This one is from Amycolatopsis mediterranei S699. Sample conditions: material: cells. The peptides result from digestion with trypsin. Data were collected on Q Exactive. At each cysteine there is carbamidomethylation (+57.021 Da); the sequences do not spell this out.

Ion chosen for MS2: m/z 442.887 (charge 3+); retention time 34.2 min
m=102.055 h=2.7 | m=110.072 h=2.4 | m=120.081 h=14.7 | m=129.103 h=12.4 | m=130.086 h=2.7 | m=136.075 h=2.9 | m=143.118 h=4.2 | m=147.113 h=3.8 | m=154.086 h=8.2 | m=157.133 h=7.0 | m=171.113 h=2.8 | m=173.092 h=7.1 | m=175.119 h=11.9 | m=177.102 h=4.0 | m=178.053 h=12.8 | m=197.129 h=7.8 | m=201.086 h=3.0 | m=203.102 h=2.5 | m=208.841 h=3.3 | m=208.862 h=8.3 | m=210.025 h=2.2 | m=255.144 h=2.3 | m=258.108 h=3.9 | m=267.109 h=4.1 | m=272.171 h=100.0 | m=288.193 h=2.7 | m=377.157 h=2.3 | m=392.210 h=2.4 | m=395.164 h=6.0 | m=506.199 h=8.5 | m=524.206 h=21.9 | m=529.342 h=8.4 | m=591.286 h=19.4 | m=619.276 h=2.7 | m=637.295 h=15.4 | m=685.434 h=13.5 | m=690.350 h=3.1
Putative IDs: {"EHQEIVGFDPR": 0.99}
Mods: none
Molecular formula: C58H87N17O19
Matched intensity: 64%
Backbone bonds with an ion: 7 of 10
Protein: Peptidase (RAM_47415, A0A9R0P7U6)
Position in protein: 136-146
Protein's organism: Amycolatopsis mediterranei
Neutral mass: 1325.639 Da
Residues whose order the peaks leave open: E1-H2, G7-D9
Peak identities:
| m/z | ion |
|---|---|
| 102.055 | a1 |
| 110.072 | imm(H) |
| 120.081 | imm(F) |
| 175.119 | y1 |
| 255.144 | y2-NH3 |
| 258.108 | internal QE |
| 267.109 | b2 |
| 272.171 | y2 |
| 377.157 | b3-H2O |
| 395.164 | b3 |
| 506.199 | b4-H2O |
| 524.206 | b4 |
| 591.286 | y5 |
| 619.276 | b5-H2O |
| 637.295 | b5 |
| 690.350 | y6 |